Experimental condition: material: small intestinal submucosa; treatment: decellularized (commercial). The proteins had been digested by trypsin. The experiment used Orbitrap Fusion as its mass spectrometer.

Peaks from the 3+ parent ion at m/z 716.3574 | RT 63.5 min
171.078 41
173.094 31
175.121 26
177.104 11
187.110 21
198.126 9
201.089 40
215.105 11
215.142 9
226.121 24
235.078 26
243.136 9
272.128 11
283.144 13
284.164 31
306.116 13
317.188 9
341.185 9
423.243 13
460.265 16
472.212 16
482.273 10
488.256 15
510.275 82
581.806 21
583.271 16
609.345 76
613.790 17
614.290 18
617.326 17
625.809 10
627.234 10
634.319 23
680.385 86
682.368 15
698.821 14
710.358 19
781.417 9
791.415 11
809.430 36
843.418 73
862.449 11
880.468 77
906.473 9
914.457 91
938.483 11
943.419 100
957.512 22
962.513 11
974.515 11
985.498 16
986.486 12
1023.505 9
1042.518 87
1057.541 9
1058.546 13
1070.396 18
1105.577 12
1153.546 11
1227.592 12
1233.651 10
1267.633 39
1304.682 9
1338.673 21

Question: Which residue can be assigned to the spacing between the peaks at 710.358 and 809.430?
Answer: The separation is 99.072, consistent with valine (V) at residue mass 99.068.

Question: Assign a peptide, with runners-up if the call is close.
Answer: AEATSLHVAPQGAAM(diox)AVSTFR (confidence 90%)

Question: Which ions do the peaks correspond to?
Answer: 175.121 = y1, 423.243 = y3, 510.275 = y4, 609.345 = y5, 680.385 = y6, 843.418 = y7, 914.457 = y8, 985.498 = y9, 1042.518 = y10, 1267.633 = y12, 634.319 = y12(2+), 1338.673 = y13, 938.483 = y18(2+), 201.089 = b2, 272.128 = b3, 710.358 = b7, 809.430 = b8, 880.468 = b9, 1105.577 = b11, 581.806 = b12(2+), 1233.651 = b13, 617.326 = b13(2+), 1304.682 = b14, 1153.546 = y11-17, 625.809 = y12-17(2+), 791.415 = b8-18, 862.449 = b9-18, 173.094 = a2, 682.368 = a7, 187.110 = int. VS, 198.126 = int. PQ-28, 226.121 = int. PQ, 235.078 = int. AM(diox), 283.144 = int. PQG, 306.116 = int. AAM(diox)

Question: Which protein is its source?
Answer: Complement C8 gamma chain (C8G, A0A287AFQ4), residues 98 to 118; it is shared, with other genes numbering 1.

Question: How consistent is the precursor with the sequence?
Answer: The calculated m/z equals 716.3565; accordingly, the error equals +1.2 ppm.

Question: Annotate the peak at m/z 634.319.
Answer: At m/z 634.319: y12(2+), corresponding to the last 12 residues (PQGAAMAVSTFR), charge 2+.

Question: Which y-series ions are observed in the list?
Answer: y1, y3, y4, y5, y6, y7, y8, y9, y10, y12, y13 and y18.